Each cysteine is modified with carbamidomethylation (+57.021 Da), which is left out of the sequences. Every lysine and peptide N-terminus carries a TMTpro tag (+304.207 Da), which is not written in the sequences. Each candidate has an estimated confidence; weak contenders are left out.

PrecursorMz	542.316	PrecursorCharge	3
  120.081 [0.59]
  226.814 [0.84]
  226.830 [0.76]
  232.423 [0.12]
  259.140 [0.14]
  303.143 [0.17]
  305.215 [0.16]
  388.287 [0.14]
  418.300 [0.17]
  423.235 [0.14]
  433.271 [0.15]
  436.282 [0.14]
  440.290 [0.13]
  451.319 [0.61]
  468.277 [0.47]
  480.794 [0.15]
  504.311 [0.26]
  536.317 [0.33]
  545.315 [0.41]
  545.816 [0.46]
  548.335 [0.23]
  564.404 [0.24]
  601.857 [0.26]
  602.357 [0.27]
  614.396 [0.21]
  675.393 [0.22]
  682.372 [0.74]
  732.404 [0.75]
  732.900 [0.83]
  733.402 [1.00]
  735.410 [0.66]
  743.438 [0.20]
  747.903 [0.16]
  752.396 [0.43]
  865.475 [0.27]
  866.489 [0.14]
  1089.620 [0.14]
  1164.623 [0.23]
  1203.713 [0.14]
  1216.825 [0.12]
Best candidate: RGLELSELFTR (confident, 99%)
PTMs: only the fixed ones
Chemical formula: C66[13C]7H122N18[15N]2O21
Calculated monoisotopic mass: 1623.9269 Da
Matched intensity: 34%
Cleavages seen: 7 of 10
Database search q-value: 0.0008
Source protein: Uncharacterized protein (Bd2910, Q6MJ73)
Location: 250-260
Protein's organism: Bdellovibrio bacteriovorus
Order not shown by the fragments: G2-E4, T10-R11
Ions assigned: 423.24 = y3 | 536.32 = y4 | 752.40 = y6 | 865.48 = y7 | 1164.62 = y10 | 480.79 = b6(2+) | 1089.62 = b7 | 545.32 = b7(2+) | 601.86 = b8(2+) | 675.39 = b9(2+) | 259.14 = y2-NH3 | 614.40 = b3-NH3 | 743.44 = b4-NH3 | 120.08 = Imm-F | 305.22 = cleaved tag | 545.82 = b7(2+)+i | 602.36 = b8(2+)+i

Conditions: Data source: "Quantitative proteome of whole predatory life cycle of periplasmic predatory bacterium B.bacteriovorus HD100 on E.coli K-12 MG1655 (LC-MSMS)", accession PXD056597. Sample species: Bdellovibrio bacteriovorus HD100. Recorded for this sample: strain: HD100 and K-12 MG1655; material: cell pellet; genotype: wild type; medium: Ca/HEPES buffer. Peptides were generated by digestion with trypsin. Run on Orbitrap Fusion Lumos.